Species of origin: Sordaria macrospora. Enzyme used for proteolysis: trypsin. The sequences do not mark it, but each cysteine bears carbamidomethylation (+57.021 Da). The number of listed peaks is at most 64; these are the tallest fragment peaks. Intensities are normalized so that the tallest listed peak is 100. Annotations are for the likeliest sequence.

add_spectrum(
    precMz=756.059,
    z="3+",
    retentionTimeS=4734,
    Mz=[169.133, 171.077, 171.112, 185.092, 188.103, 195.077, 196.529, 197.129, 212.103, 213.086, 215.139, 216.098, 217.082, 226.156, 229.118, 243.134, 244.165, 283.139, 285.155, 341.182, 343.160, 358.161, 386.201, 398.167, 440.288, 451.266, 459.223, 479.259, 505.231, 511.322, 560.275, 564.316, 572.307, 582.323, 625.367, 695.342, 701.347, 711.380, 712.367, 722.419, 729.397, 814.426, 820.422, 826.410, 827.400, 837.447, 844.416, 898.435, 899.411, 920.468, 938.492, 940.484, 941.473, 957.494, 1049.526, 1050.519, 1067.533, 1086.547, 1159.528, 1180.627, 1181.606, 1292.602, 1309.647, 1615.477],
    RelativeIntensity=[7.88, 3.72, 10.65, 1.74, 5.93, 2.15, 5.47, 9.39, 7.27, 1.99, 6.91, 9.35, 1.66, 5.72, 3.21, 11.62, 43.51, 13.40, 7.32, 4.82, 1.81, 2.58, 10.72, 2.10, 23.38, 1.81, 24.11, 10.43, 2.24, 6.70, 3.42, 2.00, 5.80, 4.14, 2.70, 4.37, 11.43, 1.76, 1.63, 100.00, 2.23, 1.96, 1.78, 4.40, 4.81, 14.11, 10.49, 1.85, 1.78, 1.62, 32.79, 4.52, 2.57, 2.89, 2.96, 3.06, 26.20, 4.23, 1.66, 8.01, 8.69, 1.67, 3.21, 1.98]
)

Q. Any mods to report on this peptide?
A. No, there is none to report.

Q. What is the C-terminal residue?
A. Residue: lysine (K).

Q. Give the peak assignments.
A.
244.165 y2 +PK
440.288 y4 +PV
511.322 y5 +A
625.367 y6 +N
722.419 y7 +P
837.447 y8 +D
938.492 y9 +T
1067.533 y10 +E
1180.627 y11 +L
1309.647 y12 +E
171.112 b2 +AV
285.155 b3 +N
386.201 b4 +T
582.323 b6 +PV
729.397 b7 +F
844.416 b8 +D
957.494 b9 +I
1086.547 b10 +E
226.156 y2-H2O
820.422 y8-NH3
1049.526 y10-H2O
1050.519 y10-NH3
564.316 b6-H2O
711.380 b7-H2O
712.367 b7-NH3
826.410 b8-H2O
827.400 b8-NH3
940.484 b9-NH3
1181.606 b11-H2O
169.133 int. PV-CO
185.092 int. DP-CO
188.103 int. NT-CO
197.129 int. PV
212.103 int. PN
213.086 int. DP
215.139 int. IE-CO
216.098 int. NT
217.082 int. TD
229.118 int. DI
243.134 int. IE
283.139 int. PNA
358.161 int. DIE
398.167 int. DPNA
459.223 int. PVFD
479.259 int. PNAPV
505.231 int. FDIE
572.307 int. PVFDI
701.347 int. PVFDIE

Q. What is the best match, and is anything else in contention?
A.
- AVNTPVFDIELETDPNAPVPK | 0.99

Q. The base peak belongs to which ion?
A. That peak, m/z 722.419, is y7: the last 7 residues (PNAPVPK), charge 1+.